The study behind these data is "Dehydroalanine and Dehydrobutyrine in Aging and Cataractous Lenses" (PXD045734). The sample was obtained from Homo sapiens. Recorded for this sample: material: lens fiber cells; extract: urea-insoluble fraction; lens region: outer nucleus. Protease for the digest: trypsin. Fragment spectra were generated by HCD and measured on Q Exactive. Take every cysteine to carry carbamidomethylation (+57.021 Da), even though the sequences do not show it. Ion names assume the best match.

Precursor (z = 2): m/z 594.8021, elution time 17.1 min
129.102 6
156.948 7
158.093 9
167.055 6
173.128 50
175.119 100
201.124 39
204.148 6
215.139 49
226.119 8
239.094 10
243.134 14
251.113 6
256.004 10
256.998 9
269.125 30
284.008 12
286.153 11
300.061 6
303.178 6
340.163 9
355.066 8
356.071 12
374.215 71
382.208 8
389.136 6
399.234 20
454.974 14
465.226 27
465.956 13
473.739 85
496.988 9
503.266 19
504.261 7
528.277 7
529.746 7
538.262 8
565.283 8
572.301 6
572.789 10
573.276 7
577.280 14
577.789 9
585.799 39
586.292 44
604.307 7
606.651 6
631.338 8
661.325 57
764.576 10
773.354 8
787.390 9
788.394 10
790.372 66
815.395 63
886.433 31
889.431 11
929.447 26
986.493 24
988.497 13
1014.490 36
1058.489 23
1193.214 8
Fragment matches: 158.093 (y1-NH3), 175.119 (y1), 215.139 (a2), 243.134 (b2), 286.153 (y2-NH3), 303.178 (y2), 374.215 (y3), 382.208 (b3-NH3), 399.234 (b3), 465.226 (y8-NH3^2+), 473.739 (y8^2+), 528.277 (b4), 529.746 (y9-NH3^2+), 538.262 (y9^2+), 585.799 (prec-H2O^2+), 586.292 (prec-NH3^2+), 604.307 (y5), 661.325 (y6), 773.354 (y7-NH3), 790.372 (y7), 815.395 (b7), 886.433 (b8), 929.447 (y8-NH3), 986.493 (a9), 1014.490 (b9), 1058.489 (y9-NH3)
Potential peptides:
1. LERQ(+0.98)GTEAQR, very high, 99%
Intensity explained: 66%; Bond coverage: 8 of 9; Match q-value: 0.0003; Protein: Filensin (BFSP1, Q12934); Position in protein: 109-118; Precursor neutral mass: 1187.590 Da; Stretches of unproven order: T6-E7